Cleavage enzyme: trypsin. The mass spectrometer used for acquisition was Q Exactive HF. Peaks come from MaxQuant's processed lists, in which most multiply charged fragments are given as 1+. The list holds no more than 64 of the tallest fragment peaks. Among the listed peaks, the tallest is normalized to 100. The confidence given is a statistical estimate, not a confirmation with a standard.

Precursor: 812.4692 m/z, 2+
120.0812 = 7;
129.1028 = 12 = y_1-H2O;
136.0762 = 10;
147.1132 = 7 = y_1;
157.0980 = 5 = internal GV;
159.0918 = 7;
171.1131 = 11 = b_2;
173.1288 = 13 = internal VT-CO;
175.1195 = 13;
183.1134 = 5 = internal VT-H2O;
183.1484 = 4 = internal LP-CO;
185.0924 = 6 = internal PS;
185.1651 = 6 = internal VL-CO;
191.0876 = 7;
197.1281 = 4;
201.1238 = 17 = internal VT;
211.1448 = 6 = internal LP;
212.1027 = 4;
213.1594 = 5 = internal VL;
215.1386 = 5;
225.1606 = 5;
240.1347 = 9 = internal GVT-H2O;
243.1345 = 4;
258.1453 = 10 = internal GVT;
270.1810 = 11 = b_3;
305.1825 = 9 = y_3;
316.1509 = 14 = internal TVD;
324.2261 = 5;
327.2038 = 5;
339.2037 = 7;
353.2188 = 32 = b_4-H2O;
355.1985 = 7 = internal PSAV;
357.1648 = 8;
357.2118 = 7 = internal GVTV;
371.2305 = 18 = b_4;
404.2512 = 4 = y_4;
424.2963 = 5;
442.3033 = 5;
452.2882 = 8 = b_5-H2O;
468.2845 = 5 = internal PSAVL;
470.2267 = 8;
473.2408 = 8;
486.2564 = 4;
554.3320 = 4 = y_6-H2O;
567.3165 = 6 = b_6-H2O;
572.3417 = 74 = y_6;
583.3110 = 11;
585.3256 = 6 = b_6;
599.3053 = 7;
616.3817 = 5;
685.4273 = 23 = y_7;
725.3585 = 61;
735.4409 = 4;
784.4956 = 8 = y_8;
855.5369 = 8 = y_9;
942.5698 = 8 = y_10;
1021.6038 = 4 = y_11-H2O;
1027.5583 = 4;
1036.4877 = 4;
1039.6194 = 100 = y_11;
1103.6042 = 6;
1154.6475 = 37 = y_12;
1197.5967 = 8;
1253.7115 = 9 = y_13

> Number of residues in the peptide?
17 amino acid residues.

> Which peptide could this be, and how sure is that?
- LGVTVDPSAVLPAVGTK, 99%

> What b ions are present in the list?
b2, b3, b4 and b6.